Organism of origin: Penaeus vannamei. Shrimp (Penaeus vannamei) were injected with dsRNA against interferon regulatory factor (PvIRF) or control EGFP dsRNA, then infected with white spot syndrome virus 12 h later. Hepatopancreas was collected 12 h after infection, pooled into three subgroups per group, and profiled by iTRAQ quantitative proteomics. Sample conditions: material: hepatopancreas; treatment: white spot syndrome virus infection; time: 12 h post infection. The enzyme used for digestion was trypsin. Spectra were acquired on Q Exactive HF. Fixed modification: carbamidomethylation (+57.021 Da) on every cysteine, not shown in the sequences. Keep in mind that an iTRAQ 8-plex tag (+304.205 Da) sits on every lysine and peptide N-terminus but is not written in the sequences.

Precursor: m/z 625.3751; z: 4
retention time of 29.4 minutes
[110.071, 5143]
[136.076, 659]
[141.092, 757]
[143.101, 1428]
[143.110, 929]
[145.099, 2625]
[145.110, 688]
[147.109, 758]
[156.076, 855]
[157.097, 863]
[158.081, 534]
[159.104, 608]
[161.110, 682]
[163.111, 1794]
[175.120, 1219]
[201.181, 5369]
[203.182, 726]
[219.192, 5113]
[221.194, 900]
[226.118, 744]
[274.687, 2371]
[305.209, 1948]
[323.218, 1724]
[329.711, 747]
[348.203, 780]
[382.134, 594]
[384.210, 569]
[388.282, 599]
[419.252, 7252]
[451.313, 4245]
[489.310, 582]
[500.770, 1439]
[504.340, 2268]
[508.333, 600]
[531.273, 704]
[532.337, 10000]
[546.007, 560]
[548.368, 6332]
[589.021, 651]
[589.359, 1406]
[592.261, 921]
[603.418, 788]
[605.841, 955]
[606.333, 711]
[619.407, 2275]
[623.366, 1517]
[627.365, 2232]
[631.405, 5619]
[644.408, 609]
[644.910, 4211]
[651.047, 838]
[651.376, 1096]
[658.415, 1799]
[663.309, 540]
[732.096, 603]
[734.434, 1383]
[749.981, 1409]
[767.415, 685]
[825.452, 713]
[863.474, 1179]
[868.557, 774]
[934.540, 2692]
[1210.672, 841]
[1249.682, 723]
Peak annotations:
ion	m/z
y1	451.313
y2	548.368
y2²⁺	274.687
y3	619.407
y4	734.434
y5	863.474
y6²⁺	500.770
y8	1210.672
y8²⁺	605.841
y11²⁺	934.540
y11³⁺	623.366
b1	419.252
b2	532.337
b3	631.405
b6²⁺	644.910
b8²⁺	749.981
b9³⁺	546.007
b10³⁺	589.021
b11³⁺	627.365
b12³⁺	651.047
a2	504.340
a3	603.418
internal PQ	226.118
internal PLH	348.203
internal HED	382.134
internal PQK	658.415
internal PLHEDA	663.309
internal PQKPL	868.557
imm(H)	110.071
intact tag	305.209
b12³⁺ iso1	651.376
Match: NLVPQKPLHEDAPK
Est. probability: 0.99
Modified residues: only the fixed ones; Formula: C92[13C]21H188N29[15N]3O30; Calculated monoisotopic mass: 2497.4785 Da; Bond coverage: 10 of 13; Source protein: transketolase (C7M84_021151, A0A423SA92); Residues: 287-300; Species: Penaeus vannamei; Measured neutral mass: 2497.471 Da; Stretches of unproven order: P4-K6, P7-L8